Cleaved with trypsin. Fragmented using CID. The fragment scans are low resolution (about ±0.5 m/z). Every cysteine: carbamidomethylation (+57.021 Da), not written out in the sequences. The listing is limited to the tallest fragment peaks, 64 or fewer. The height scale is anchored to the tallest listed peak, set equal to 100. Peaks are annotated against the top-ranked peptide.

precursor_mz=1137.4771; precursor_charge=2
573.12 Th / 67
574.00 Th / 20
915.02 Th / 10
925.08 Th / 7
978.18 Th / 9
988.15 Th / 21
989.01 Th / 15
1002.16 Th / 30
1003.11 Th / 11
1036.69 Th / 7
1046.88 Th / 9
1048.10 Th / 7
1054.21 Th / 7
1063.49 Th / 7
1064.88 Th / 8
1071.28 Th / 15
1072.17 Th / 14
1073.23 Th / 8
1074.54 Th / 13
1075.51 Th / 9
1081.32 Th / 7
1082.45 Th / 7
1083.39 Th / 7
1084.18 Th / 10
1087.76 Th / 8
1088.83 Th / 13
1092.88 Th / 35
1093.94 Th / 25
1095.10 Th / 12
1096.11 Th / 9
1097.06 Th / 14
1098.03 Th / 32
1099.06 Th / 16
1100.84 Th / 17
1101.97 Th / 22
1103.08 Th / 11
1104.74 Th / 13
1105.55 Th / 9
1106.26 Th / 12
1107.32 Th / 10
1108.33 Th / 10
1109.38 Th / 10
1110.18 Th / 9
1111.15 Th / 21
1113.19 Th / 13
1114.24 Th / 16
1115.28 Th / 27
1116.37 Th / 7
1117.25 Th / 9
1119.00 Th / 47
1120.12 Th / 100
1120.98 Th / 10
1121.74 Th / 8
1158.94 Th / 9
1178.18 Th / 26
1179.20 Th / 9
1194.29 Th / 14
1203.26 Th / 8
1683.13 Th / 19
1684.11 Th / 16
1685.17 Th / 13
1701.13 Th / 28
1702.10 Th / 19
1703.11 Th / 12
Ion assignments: 573.12 y5, 1002.16 y9, 1115.28 y10 +I, 925.08 b7-18, 1054.21 b8-18, 915.02 a7 or y8, 574.00 y5+i, 1003.11 y9+i, 1116.37 y10+i
Suggested sequence: ECQCFAM[Oxidation]ESISNN[Deamidated]IPSVDR (0.20) / ECQCFAM[Oxidation]ESISN[Deamidated]NIPSVDR (0.15) / something else (0.65)